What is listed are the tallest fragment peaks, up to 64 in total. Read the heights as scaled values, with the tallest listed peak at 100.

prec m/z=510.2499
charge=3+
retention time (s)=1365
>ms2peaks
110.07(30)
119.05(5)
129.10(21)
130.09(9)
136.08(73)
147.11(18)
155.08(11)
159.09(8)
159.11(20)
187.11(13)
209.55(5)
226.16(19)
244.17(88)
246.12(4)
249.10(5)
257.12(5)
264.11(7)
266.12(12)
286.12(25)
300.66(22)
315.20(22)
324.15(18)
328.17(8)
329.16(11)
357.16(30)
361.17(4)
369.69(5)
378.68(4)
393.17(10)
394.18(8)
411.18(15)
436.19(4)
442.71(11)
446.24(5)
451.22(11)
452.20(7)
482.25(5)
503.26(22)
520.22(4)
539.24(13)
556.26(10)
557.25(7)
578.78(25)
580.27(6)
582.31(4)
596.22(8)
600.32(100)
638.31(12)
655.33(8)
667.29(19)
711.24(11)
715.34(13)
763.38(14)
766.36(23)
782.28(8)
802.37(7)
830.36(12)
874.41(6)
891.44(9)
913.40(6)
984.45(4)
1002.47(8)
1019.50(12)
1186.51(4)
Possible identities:
- VSWHQQYPGMAPK	confident
Chemical formula: C70H101N19O18S | Monoisotopic mass: 1527.7293 Da | Mass error: -0.9 ppm | Matched intensity: 79% | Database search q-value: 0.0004 | Order not shown by the fragments: none
Ion assignments: imm. H 110.07; y1-H2O 129.10; y1-NH3 130.09; imm. Y 136.08; y1 147.11; PG internal 155.08; imm. W 159.09; a2 159.11; b2 187.11; y2-H2O 226.16; y2 244.17; QQ internal 257.12; HQ internal 266.12; PGM internal 286.12; y6²⁺ 300.66; y3 315.20; WH internal 324.15; PGMA internal 357.16; SWH-H2O internal 393.17; HQQ internal 394.18; SWH internal 411.18; y4 446.24; WHQ internal 452.20; y5 503.26; SWHQ internal 539.24; HQQY internal 557.25; y10²⁺ 578.78; WHQQ internal 580.27; y6 600.32; b5 638.31; y12²⁺ 715.34; y7 763.38; b6 766.36; y8-NH3 874.41; y8 891.44; y9-NH3 1002.47; y9 1019.50

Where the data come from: Sampled organism(s): Ursus arctos arctos. The sample: material: blood plasma (EDTA); extract: 50K MWCO filter permeate. Peptides were produced with trypsin as the protease. Fragmentation was carried out by HCD, with Q Exactive HF as the instrument.